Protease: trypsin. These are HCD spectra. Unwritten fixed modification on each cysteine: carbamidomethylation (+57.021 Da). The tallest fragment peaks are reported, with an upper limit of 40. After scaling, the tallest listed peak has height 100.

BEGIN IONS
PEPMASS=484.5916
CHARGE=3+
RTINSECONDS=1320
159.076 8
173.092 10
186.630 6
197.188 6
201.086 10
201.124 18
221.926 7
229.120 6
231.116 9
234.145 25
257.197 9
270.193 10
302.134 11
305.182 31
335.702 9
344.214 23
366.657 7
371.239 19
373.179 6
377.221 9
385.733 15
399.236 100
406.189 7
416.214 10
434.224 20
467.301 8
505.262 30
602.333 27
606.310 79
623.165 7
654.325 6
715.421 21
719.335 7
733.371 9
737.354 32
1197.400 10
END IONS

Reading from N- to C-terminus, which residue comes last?
Lysine, K.

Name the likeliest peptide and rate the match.
KKMVDIMTAEASK
Assignment confidence: high, 99%

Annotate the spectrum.
int(AS) 159.076
int(TA) 173.092
int(AE) 201.086
int(DI-CO) 201.124
int(DI) 229.120
int(MV) 231.116
y2 234.145
b2 257.197
int(TAE) 302.134
y3 305.182
y4-H2O 416.214
y4 434.224
y5 505.262
b5 602.333
y6 606.310
b6 715.421
y7-H2O 719.335
y7 737.354

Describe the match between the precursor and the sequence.
Theoretical m/z = 484.5914, thus error = +0.4 ppm.

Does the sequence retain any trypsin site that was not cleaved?
missed=2; after K1 and K2.

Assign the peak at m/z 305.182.
m/z 305.182 represents y3, namely the last 3 residues (ASK), charge 1+.

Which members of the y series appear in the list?
y2, y3, y4, y5, y6 and y7.